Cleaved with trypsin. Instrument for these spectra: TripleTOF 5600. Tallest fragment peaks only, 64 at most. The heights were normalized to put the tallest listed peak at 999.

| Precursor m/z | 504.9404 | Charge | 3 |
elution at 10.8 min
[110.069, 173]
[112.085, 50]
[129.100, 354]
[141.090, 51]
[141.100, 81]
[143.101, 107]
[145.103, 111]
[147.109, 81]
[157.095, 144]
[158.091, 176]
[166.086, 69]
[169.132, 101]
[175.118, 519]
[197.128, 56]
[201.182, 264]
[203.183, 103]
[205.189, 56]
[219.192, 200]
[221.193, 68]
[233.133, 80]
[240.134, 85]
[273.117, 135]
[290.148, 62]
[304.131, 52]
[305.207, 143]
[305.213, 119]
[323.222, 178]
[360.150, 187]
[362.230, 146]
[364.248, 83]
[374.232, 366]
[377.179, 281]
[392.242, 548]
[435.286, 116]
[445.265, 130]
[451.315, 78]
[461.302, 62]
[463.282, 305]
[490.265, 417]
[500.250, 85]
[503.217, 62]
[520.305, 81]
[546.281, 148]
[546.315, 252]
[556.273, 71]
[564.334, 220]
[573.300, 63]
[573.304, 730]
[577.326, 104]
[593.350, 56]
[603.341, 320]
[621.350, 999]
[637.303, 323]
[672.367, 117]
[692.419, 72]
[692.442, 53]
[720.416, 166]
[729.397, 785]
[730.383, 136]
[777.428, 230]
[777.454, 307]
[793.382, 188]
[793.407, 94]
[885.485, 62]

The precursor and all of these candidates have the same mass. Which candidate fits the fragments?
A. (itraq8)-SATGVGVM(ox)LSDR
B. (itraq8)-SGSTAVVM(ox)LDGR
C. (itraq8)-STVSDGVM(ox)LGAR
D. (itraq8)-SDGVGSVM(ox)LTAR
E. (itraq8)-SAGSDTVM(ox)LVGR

A, namely (itraq8)-SATGVGVM(ox)LSDR. Matches among the b and y ions: 12 for A, 2 for B, 2 for C, 2 for D and 4 for E.

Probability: 99%
Annotated peaks: 112.09 (imm(R-NH3)); 157.10 (int. GV); 158.09 (y1-NH3); 175.12 (y1); 273.12 (y2-NH3); 290.15 (y2); 304.13 (int. GVM(ox)); 305.21 (whole tag); 360.15 (y3-NH3); 364.25 (a1); 377.18 (y3); 392.24 (b1); 435.29 (a2); 445.27 (b2-H2O); 463.28 (b2); 490.27 (y4); 546.32 (b3-H2O); 564.33 (b3); 573.30 (y5-CH4SO); 603.34 (b4-H2O); 621.35 (b4); 637.30 (y5); 672.37 (y6-CH4SO); 692.42 (a5); 720.42 (b5); 777.43 (b6); 793.38 (y7); 885.49 (y9-CH4SO)